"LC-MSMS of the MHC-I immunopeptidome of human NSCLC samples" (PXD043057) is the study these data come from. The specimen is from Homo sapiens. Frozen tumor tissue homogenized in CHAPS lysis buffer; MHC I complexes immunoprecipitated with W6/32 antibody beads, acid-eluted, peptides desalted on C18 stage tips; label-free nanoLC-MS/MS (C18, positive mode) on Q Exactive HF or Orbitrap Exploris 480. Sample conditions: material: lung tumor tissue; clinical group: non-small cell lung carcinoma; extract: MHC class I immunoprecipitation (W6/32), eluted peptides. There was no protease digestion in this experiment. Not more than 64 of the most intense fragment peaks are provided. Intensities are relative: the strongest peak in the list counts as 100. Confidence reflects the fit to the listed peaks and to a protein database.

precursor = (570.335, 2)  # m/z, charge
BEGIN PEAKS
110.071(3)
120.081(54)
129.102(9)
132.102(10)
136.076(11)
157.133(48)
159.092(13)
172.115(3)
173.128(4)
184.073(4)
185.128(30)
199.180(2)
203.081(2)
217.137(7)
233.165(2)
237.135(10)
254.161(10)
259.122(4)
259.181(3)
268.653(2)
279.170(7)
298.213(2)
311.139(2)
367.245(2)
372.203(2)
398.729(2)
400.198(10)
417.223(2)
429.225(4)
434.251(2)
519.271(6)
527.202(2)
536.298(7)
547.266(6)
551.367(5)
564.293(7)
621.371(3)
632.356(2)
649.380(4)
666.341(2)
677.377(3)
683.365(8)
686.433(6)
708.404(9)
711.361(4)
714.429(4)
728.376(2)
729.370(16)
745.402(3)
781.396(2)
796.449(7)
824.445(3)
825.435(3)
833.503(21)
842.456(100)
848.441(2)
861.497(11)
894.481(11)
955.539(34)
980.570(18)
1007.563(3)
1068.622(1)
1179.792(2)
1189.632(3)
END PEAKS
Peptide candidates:
  ALLPRYFFL: very strong
PTMs: none
Theoretical neutral mass: 1138.6539 Da
Intensity explained: 65%
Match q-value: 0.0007
Residues the ladder does not order: none
Explained peaks:
y(6)+: 842.456
Imm-F: 120.081
a(2)+: 157.133
y(7)+: 955.539
b(2)+: 185.128
a(7)+: 833.503
Imm-Y: 136.076
b(7)+: 861.497
int PR: 254.161
y(1)+: 132.102
int PRYF: 564.293
y(2)+: 279.170
a(6)+: 686.433
b(5)+: 551.367
int PRYFF: 711.361
b(6)+: 714.429
y(6)-NH3+: 825.435
y(5)+: 745.402
int LPR: 367.245
int PRY: 417.223
y(5)-NH3+: 728.376
int YF: 311.139
b(3)+: 298.213
y(8)+: 1068.622